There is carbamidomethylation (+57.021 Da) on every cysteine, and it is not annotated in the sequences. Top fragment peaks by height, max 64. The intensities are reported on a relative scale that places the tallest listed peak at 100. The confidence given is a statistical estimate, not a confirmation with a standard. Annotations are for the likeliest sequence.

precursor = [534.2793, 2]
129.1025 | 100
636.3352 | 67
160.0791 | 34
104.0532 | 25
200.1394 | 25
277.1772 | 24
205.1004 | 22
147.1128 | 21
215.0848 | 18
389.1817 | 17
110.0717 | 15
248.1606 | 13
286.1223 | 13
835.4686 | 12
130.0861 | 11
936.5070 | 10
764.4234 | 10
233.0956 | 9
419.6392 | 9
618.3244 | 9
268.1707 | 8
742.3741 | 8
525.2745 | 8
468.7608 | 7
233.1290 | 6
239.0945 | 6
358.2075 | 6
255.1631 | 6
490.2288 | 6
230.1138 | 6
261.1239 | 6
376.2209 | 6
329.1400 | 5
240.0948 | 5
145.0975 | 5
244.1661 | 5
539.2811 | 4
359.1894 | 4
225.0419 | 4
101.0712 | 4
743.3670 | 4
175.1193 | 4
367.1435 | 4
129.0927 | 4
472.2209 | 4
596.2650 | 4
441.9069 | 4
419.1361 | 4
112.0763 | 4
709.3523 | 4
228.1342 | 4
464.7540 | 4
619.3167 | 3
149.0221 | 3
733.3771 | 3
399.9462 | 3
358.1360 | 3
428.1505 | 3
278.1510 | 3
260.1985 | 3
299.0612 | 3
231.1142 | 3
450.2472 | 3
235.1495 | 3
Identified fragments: 129.10 y1-H2O; 636.34 y5; 104.05 imm(M); 200.14 int AK; 205.10 a2; 147.11 y1; 215.08 b2-H2O; 389.18 int PYQ; 248.16 y2; 286.12 b3-H2O; 835.47 y7; 130.09 y1-NH3; 936.51 y8; 764.42 y6; 233.10 b2; 618.32 y5-H2O; 525.27 p-H2O++; 468.76 y8++; 233.13 int PY-CO; 358.21 y3-H2O; 490.23 int PYQT; 230.11 int QT; 261.12 int PY; 376.22 y3; 539.28 y4; 359.19 y3-NH3; 101.07 imm(Q)
Best candidate: MTAKPYQTK (prob. 99%)
Modified residues: none | Formula: C47H78N12O14S | Monoisotopic mass: 1066.5481 Da | Error: -3.8 ppm | Matched intensity: 67% | Backbone bonds with an ion: 8 of 8 | Organism: Salmo salar | Observed mass: 1066.544 Da | Order not shown by the fragments: none

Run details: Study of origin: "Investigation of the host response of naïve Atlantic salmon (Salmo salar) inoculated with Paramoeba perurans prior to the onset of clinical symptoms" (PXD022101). Taxonomy: Salmo salar. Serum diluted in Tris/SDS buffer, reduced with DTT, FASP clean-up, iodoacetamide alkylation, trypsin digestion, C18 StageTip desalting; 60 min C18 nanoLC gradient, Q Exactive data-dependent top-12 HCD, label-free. Conditions of this sample: material: blood serum. Proteins were digested with trypsin. Acquired on Q Exactive with HCD.